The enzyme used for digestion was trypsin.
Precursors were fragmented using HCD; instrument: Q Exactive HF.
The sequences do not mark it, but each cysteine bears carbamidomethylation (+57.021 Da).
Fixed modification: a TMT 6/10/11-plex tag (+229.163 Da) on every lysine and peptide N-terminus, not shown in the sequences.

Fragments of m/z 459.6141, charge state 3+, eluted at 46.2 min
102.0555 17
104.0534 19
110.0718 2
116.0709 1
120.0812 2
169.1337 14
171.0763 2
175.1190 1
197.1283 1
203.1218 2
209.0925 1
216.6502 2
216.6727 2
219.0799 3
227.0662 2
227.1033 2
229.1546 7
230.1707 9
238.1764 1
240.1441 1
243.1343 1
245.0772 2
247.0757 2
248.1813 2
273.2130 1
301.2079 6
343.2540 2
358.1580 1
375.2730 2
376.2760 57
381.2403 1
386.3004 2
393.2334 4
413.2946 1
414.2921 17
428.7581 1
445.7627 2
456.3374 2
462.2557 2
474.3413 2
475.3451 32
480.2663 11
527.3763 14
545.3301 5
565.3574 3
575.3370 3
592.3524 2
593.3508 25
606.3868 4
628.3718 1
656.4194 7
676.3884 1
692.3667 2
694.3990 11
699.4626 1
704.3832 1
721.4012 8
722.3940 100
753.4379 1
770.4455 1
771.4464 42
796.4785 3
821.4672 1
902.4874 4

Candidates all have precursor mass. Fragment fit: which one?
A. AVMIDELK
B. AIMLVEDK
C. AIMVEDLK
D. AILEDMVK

AILEDMVK, listed as D.

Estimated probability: 0.99
Peak identities:
- 376.2760: y(1)
- 771.4464: b(5)
- 475.3451: y(2)
- 104.0534: M immonium
- 102.0555: E immonium
- 414.2921: b(2)
- 527.3763: b(3)
- 230.1707: tag ion
- 656.4194: b(4)
- 301.2079: b(1)
- 902.4874: b(6)
- 606.3868: y(3)
- 219.0799: int DM-CO
- 386.3004: a(2)
- 227.0662: int ED-H2O
- 245.0772: int ED
- 247.0757: int DM
- 704.3832: y(4)-NH3
- 753.4379: b(5)-H2O
- 238.1764: y(2)^2
- 273.2130: a(1)
- 243.1343: int LE